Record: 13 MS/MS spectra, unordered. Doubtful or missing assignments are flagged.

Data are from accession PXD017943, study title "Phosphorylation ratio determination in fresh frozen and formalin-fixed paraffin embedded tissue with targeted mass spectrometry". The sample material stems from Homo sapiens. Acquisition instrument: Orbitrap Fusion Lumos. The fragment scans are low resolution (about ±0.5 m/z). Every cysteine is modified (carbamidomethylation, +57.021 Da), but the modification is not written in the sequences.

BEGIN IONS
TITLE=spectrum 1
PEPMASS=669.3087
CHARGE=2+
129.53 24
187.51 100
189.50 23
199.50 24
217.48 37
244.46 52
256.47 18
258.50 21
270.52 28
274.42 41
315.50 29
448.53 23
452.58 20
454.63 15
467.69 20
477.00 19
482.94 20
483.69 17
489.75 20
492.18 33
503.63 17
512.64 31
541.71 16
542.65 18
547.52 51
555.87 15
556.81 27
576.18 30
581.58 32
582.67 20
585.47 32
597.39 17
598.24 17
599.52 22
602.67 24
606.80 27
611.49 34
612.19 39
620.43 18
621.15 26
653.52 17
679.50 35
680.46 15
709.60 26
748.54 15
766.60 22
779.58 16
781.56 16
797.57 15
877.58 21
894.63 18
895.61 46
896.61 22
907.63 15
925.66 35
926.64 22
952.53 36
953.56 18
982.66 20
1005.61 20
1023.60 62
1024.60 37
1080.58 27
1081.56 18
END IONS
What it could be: not identified

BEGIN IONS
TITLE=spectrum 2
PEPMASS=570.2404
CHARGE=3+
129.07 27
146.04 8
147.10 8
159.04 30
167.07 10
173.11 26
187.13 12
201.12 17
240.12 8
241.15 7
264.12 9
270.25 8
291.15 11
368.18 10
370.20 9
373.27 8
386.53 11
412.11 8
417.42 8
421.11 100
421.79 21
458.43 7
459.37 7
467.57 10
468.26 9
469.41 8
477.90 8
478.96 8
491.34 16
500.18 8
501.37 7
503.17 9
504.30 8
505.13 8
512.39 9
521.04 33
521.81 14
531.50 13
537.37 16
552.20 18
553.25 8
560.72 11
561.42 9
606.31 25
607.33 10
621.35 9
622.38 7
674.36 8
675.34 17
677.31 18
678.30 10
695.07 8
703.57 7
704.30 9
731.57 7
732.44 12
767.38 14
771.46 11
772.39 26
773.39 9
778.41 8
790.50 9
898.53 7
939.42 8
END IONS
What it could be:
1. SVEHVS(+79.97)PDTADAESGK	95%
Formula: C66H106N19O32P; Share of listed intensity explained: 28%; Source protein: RB1-inducible coiled-coil protein 1 (RB1CC1, Q8TDY2); Species: Homo sapiens
Matched peaks:
- y1-H2O, 129.07
- y1, 147.10
- a2, 159.04
- b2, 187.13
- y3, 291.15
- b8-H3PO4²⁺, 417.42
- y5, 491.34
- b5 or b10²⁺, 552.20
- b11-H3PO4²⁺, 560.72
- y6, 606.31
- y6 13C, 607.33
- b6-H3PO4, 621.35
- y7, 677.31
- y7 13C, 678.30
- b14-H3PO4²⁺, 704.30
- y8, 778.41

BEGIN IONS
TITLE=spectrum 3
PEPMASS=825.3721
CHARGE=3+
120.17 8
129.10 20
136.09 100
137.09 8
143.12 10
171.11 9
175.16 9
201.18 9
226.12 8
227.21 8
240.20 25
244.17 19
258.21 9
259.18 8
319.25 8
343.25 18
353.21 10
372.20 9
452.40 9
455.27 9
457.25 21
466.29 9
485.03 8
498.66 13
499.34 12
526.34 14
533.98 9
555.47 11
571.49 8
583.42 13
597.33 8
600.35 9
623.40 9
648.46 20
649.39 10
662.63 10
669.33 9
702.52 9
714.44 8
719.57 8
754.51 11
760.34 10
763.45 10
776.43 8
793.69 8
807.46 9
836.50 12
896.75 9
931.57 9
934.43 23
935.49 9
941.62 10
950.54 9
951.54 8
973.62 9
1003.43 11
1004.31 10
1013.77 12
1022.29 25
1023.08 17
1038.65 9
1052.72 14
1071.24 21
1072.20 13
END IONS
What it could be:
1. GLYPGSSKPS(+79.97)PIYISSYSS(+79.97)PAR	70%
2. GLYPGSSKPS(+79.97)PIYISSYS(+79.97)SPAR	15%
3. GLYPGSS(+79.97)KPSPIYISSYSS(+79.97)PAR	5%
Localization is not certain.
Source protein: Plakophilin-4 (PKP4, Q99569); Species: Homo sapiens
Matched peaks (top candidate):
- immonium Y, 136.09
- a2, 143.12
- b2, 171.11
- y1, 175.16
- y3, 343.25
- y5-H3PO4, 499.34
- y5, 597.33
- y6, 760.34
- y8-H3PO4, 836.50
- y8, 934.43
- y8 13C, 935.49
- y16²⁺, 950.54
- y18-H3PO4²⁺, 973.62
- y19²⁺, 1071.24

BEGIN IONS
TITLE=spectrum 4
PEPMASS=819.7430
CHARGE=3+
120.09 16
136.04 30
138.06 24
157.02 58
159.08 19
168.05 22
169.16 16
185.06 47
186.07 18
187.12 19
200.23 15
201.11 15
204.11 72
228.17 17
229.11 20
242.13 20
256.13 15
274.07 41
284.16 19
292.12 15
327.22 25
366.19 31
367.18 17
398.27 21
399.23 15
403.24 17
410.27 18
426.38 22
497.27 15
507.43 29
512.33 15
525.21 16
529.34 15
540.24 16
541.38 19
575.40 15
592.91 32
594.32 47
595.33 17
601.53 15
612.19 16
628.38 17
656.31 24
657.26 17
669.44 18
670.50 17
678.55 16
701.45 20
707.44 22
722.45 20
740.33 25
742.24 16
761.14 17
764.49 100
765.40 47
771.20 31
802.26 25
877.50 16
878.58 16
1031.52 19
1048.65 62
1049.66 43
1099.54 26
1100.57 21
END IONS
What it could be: not identified

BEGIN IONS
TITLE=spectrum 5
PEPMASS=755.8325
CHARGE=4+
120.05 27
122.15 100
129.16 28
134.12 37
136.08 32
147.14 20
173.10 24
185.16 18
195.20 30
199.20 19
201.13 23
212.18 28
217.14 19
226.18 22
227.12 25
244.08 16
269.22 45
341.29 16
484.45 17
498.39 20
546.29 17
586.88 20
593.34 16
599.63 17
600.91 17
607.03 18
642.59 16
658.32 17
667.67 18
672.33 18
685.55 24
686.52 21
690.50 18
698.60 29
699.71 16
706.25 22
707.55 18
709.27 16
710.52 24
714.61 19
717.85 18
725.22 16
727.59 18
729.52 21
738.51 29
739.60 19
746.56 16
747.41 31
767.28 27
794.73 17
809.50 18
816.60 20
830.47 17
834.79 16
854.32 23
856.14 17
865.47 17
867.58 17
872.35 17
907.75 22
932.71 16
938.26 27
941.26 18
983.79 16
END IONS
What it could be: unidentified

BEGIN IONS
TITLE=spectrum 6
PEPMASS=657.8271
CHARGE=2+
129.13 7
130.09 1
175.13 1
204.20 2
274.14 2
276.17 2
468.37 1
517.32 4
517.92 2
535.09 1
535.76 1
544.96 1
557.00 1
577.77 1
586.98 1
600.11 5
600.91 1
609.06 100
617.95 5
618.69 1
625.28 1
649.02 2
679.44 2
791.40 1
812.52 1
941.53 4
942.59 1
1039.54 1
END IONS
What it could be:
1. FKETERPS(+79.97)IK	80%
2. FKET(+79.97)ERPSIK	15%
Localization is not certain.
Source protein: Anillin (ANLN, Q9NQW6); Species: Homo sapiens
Matched peaks (top candidate):
- y1-H2O, 129.13
- b2, 276.17
- precursor-H3PO4²⁺, 609.06
- precursor-H2O²⁺, 649.02
- y7-H3PO4, 812.52
- y8-H3PO4, 941.53
- y8-H3PO4 13C, 942.59

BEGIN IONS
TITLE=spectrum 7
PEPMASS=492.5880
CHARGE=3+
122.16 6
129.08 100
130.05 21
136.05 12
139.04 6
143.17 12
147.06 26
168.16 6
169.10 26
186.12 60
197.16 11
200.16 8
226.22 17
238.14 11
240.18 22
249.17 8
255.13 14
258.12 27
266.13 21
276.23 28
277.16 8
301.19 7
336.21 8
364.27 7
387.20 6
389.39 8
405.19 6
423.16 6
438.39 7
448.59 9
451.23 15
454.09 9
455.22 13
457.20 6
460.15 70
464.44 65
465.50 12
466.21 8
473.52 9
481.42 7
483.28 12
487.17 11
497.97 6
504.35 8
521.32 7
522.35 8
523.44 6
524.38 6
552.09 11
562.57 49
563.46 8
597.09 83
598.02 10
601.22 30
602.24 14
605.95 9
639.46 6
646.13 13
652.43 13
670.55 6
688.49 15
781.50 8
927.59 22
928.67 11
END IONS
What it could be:
1. AKS(+79.97)PVPKSPVEEK	95%
Formula: C62H107N16O23P; Share of listed intensity explained: 38%; Source protein: Neurofilament medium polypeptide (NEFM, P07197); Species: Homo sapiens
Matched peaks:
- y1-H2O, 129.08
- y1, 147.06
- b2, 200.16
- y2, 276.23
- y5²⁺, 301.19
- y3-H2O, 387.20
- b8-H3PO4²⁺, 389.39
- y3, 405.19
- y8²⁺, 457.20
- precursor-H3PO4³⁺, 460.15
- b4, 464.44
- b4 13C, 465.50
- y9-H2O²⁺, 497.97
- y4, 504.35
- b11-H3PO4²⁺, 552.09
- y5 or b11²⁺, 601.22
- y6, 688.49

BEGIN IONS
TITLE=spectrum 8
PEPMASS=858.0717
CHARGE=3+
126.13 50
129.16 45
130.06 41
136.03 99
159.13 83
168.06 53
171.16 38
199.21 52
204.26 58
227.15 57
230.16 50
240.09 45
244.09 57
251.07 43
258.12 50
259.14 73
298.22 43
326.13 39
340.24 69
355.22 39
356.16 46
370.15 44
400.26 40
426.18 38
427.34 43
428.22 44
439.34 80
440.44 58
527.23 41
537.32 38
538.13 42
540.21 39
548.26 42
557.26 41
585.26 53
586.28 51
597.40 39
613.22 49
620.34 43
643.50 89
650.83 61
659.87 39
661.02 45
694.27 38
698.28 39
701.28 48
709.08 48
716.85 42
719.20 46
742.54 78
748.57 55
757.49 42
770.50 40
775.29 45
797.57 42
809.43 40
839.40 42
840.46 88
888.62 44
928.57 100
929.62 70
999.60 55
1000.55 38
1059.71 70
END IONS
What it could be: none found

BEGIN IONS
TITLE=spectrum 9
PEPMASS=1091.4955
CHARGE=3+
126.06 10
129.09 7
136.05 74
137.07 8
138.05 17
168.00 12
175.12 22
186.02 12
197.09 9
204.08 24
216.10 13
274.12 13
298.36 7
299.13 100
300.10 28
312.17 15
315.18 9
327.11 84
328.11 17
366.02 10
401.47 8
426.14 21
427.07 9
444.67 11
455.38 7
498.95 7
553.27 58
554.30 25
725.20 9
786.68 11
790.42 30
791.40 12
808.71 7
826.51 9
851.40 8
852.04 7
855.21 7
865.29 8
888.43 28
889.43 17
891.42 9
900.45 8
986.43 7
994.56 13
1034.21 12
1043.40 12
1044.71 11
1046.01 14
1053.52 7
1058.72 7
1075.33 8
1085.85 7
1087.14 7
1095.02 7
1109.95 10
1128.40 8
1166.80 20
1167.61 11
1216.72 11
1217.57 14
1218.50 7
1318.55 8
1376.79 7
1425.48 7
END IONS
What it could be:
1. YYVNTTTNETTWERPSSSPGIPAS(+79.97)PGSHR	98%
Formula: C138H207N40O51P; Share of listed intensity explained: 56%; Source protein: Growth arrest-specific protein 7 (GAS7, O60861); Species: Homo sapiens
Matched peaks:
- immonium Y, 136.05
- y1, 175.12
- a2, 299.13
- y2, 312.17
- b2, 327.11
- b3, 426.14
- y8²⁺, 444.67
- y5, 553.27
- y5 13C, 554.30
- y16-H3PO4²⁺, 786.68
- y8-H3PO4, 790.42
- y16-H2O²⁺, 826.51
- y17-H3PO4²⁺, 851.40
- y8, 888.43
- y8 13C, 889.43
- y19-H3PO4²⁺, 994.56
- y19²⁺, 1043.40
- y22-H3PO4²⁺, 1166.80
- y23-H3PO4²⁺, 1217.57

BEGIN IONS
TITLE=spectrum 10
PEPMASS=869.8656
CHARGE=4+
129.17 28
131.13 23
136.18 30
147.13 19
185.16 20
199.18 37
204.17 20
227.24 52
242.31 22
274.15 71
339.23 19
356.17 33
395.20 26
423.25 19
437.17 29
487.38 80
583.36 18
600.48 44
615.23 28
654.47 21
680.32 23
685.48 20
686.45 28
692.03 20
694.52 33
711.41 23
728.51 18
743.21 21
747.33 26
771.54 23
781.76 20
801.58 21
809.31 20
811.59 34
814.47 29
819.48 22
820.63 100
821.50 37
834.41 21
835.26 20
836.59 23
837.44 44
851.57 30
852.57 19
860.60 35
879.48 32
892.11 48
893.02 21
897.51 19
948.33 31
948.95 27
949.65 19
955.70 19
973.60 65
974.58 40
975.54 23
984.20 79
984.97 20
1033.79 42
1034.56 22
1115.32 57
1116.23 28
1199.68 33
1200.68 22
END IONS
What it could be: unassigned

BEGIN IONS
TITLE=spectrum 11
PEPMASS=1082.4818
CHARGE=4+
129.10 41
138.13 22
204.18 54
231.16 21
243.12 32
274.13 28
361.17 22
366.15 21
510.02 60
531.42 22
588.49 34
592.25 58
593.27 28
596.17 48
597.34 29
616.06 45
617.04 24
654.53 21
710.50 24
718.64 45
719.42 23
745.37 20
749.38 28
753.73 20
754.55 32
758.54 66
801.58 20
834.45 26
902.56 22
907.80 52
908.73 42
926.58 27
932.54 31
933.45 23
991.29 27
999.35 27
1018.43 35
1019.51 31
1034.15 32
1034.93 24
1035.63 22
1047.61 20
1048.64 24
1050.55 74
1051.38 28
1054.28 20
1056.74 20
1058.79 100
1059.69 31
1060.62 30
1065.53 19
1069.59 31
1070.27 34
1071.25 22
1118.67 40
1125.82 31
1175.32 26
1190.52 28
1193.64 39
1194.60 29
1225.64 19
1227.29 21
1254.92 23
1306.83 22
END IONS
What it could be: unassigned

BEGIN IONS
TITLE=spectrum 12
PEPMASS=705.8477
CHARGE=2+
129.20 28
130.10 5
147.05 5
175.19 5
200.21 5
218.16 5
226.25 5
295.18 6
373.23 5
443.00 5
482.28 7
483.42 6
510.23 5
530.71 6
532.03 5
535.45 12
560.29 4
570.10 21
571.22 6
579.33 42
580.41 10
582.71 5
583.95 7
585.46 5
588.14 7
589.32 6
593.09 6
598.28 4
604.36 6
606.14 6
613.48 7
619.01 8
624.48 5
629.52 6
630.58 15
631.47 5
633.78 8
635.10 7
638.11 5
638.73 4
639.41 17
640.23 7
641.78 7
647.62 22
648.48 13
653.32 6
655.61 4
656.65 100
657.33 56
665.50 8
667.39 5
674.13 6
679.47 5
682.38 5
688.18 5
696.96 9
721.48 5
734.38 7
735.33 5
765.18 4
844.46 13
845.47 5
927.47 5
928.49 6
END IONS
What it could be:
1. SSPS(+79.97)KHQPPPIR	65%
2. SS(+79.97)PSKHQPPPIR	15%
3. S(+79.97)SPSKHQPPPIR	15%
Localization is not certain.
Source protein: Dihydropyrimidinase-related protein 1 (CRMP1, Q14194); Species: Homo sapiens
Matched peaks (top candidate):
- a2, 147.05
- y4, 482.28
- y5, 579.33
- y5 13C, 580.41
- b6-H3PO4, 606.14
- y10²⁺ or b11²⁺, 619.01
- precursor-H3PO4²⁺, 656.65
- precursor-H2O²⁺, 696.96
- b7-H3PO4, 734.38
- y7, 844.46
- y7 13C, 845.47
- b9-H3PO4, 928.49

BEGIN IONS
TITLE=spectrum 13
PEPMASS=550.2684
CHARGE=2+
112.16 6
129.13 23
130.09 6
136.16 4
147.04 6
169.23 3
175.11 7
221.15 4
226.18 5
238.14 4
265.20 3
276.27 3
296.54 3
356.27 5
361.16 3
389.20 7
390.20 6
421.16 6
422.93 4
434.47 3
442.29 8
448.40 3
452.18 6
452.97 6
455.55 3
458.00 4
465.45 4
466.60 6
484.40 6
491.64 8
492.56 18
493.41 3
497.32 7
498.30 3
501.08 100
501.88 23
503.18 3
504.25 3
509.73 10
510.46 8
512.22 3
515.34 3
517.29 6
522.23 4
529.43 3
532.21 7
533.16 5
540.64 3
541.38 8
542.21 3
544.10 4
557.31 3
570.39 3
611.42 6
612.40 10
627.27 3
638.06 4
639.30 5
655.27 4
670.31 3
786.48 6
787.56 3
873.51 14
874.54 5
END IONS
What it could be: no peptide assigned